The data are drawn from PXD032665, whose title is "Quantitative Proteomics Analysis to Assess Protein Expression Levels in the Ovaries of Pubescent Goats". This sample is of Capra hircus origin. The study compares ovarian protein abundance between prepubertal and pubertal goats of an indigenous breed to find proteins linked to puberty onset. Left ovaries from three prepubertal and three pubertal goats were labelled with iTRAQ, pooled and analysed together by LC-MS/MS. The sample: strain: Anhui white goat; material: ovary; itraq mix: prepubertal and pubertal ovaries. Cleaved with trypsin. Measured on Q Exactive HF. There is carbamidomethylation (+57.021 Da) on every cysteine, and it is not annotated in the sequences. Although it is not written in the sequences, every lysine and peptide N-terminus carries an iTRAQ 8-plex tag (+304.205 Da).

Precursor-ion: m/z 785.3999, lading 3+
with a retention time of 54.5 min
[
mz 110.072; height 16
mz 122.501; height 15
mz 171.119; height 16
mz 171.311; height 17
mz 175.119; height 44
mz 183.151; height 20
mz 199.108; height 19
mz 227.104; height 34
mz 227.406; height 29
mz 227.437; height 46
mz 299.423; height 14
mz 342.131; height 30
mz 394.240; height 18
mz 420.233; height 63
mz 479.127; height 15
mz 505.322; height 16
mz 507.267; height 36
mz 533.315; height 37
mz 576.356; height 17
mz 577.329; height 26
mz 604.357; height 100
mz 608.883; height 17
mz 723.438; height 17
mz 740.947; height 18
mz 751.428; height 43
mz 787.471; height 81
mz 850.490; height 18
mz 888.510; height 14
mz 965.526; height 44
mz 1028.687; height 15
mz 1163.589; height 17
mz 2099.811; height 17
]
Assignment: DLAFVDPEDCTPLSTITR - very strong, 99%
Formula: C95[13C]7H164N25[15N]O35S; Theoretical neutral mass: 2353.1778 Da; Explained intensity: 68%; Bonds covered: 11 of 17; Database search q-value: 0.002; Precursor neutral mass: 2353.178 Da; Residues the ladder does not order: P7-E8, D9-C10, P12-L13, S14-T17
Assigned peaks: b3+ at 604.357, y7+ at 787.471, b1+ at 420.233, y1+ at 175.119, b6+ at 965.526, b4+ at 751.428, b2+ at 533.315, internal PE at 227.104, internal DPE at 342.131, y5+ at 577.329, internal TP at 199.108, b5+ at 850.490, y7++ at 394.240, y10+ at 1163.589, a3+ at 576.356, a4+ at 723.438, a2+ at 505.322, y8+ at 888.510